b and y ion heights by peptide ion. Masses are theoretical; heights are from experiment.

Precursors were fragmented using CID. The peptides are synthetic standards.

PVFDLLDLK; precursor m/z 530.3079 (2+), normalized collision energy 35
[
197.128 <15> b2
260.197 <24> y2
344.197 <4> b3
375.224 <5> y3
432.247 <2> y7++
459.224 <10> b4
481.781 <2> y8++
488.308 <5> y4
572.308 <4> b5
601.392 <9> y5
685.392 <6> b6
716.419 <12> y6
800.419 <44> b7
863.487 <100> y7
913.503 <2> b8
962.556 <8> y8
]

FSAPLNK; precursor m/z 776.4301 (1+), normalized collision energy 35
[
261.156 <11> y2
374.240 <4> y3
403.198 <2> b4
471.293 <100> y4
516.282 <3> b5
542.330 <23> y5
629.362 <4> y6
630.325 <9> b6
]

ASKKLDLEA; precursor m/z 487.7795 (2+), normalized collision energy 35
[
159.076 <8> b2
219.098 <6> y2
287.171 <4> b3
322.192 <2> b6++
332.182 <10> y3
378.734 <4> b7++
408.745 <19> y7++
415.266 <5> b4
443.256 <100> b8++
447.209 <4> y4
452.261 <60> y8++
528.350 <13> b5
560.293 <2> y5
643.377 <31> b6
688.388 <18> y6
756.461 <30> b7
816.483 <10> y7
885.504 <4> b8
903.515 <1> y8
]

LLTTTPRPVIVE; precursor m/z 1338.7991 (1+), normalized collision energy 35
[
530.318 <2> b5
556.334 <9> y5
712.435 <4> y6
783.472 <31> b7
809.488 <46> y7
910.536 <19> y8
979.594 <6> b9
1011.583 <14> y9
1092.678 <22> b10
1112.631 <16> y10
1191.746 <100> b11
1225.715 <5> y11
]

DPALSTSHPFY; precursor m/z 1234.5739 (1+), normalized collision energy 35
[
426.202 <2> y3
484.240 <1> b5
563.261 <2> y4
650.293 <2> y5
672.320 <2> b7
751.341 <2> y6
809.379 <22> b8
838.373 <5> y7
906.432 <2> b9
951.457 <5> y8
1022.494 <7> y9
1053.500 <9> b10
1119.547 <100> y10
]

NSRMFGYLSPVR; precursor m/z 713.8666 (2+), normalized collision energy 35
[
274.187 <2> y2
347.160 <5> b6++
358.183 <37> b3
367.713 <2> y6++
371.240 <34> y3
396.224 <5> y7++
428.692 <7> b7++
458.272 <41> y4
485.234 <5> b8++
489.224 <10> b4
528.750 <22> b9++
535.279 <10> y9++
571.356 <46> y5
577.277 <66> b10++
613.329 <24> y10++
626.811 <15> b11++
636.292 <22> b5
656.845 <17> y11++
693.314 <22> b6
734.420 <20> y6
791.441 <80> y7
856.377 <27> b7
938.509 <76> y8
969.461 <41> b8
1056.493 <88> b9
1069.550 <100> y9
1153.546 <2> b10
1225.651 <27> y10
1252.614 <61> b11
]

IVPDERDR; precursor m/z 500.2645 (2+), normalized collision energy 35
[
175.119 <8> y1
213.160 <6> b2
288.148 <29> y4++
290.146 <2> y2
394.188 <100> y6++
425.239 <1> b4
443.723 <8> y7++
446.247 <3> y3
575.290 <4> y4
787.369 <13> y6
825.410 <15> b7
]

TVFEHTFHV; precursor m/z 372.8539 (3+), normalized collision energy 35
[
201.123 <11> b2
320.664 <1> y5++
458.719 <100> y7++
500.238 <2> b8++
508.253 <3> y8++
]